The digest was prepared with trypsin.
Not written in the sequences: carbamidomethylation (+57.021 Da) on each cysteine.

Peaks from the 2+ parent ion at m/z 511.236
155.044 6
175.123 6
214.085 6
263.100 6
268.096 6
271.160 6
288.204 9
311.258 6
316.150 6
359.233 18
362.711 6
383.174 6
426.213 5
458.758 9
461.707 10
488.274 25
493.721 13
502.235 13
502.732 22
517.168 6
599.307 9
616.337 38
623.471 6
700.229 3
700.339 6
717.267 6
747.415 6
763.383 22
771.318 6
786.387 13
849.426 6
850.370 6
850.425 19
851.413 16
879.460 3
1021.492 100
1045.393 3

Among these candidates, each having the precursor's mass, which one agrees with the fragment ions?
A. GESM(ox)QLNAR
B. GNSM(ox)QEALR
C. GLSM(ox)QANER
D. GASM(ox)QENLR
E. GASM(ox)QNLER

It is B, GNSM(ox)QEALR.

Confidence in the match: 0.99
Labelled peaks:
  288.204 y(2)+
  359.233 y(3)+
  488.274 y(4)+
  616.337 y(5)+
  763.383 y(6)+
  850.425 y(7)+
  599.307 y(5)-NH3+
  155.044 b(2)-NH3+
  517.168 b(5)-NH3+
  502.235 parent-H2O++
  502.732 parent-NH3++